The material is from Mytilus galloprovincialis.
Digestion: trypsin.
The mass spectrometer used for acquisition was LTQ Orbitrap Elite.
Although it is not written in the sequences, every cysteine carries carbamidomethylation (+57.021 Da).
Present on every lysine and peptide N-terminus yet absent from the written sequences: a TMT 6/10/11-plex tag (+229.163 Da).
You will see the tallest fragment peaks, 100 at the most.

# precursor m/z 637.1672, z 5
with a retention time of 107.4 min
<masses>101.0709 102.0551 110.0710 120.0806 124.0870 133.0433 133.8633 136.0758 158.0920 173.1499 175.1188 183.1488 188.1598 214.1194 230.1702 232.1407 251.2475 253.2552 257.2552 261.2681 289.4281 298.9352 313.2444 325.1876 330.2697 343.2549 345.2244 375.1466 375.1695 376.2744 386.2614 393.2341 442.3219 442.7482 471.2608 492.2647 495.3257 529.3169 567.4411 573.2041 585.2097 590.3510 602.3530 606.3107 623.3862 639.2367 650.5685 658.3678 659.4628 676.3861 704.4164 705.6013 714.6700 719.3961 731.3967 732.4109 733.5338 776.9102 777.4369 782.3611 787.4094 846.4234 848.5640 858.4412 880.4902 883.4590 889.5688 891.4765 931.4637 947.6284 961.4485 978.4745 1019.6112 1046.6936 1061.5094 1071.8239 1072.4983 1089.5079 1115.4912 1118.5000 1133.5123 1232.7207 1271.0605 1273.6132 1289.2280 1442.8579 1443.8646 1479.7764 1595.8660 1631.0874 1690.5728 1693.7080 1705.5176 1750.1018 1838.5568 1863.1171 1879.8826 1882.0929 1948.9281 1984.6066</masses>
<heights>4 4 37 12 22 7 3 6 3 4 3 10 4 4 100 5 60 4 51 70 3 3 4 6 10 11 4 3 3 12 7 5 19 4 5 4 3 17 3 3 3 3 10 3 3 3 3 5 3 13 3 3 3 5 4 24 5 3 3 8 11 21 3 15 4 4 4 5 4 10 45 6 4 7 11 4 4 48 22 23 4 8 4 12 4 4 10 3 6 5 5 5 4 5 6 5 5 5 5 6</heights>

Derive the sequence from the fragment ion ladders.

The precursor at m/z 637.1672, charge 5+, has a neutral mass of 3180.800 Da.

y-ion ladder, read starting at the C-terminus, from H2O plus a proton (19.018):
y1 376.2744: +357.2566 = K(+229.16)
y2 733.5338: +357.2594 = K(+229.16)
y3 848.5640: +115.0302 = D
y4 947.6284: +99.0644 = V
y5 1046.6936: +99.0652 = V
Difference between MH+ and the last y ion: 2135.11 = a gap, left open

With a proton (1.007) as the starting point, the b ladder from the N-terminus reads:
b1 343.2549: +342.2476 = L/I with the terminal +229.16
b2 442.3219: +99.0670 = V
b3 602.3530: +160.0311 = C(+57.02)
b4 731.3967: +129.0437 = E
b5 846.4234: +115.0267 = D
b6 961.4485: +115.0251 = D
b7 1089.5079: +128.0594 = Q

From b 1089.5079, y 1046.6936 and the neutral mass: 1046.61 = a gap, left open

These steps get as far as LVCEDDQ[gap 1046.61]VVDKK, leaving the gaps open. Mass does not tell L from I, so L stands for either.

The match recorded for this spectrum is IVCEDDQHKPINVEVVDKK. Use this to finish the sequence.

HK(+229.16)PINVE weighs 1046.608, for the gap of 1046.61.
Calculated mass 3180.799 Da; observed 3180.800 Da.

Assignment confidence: firm, 99%
Annotated peaks: 101.07 Q immonium; 102.06 E immonium; 110.07 H immonium; 133.04 C(cam) immonium; 230.17 tag ion; 325.19 internal-PIN; 343.25 b1; 376.27 y1; 442.32 b2; 602.35 b3; 623.39 internal-QHK; 731.40 b4; 733.53 y2; 846.42 b5; 848.56 y3; 947.63 y4; 961.45 b6; 1046.69 y5; 1061.51 a7; 1089.51 b7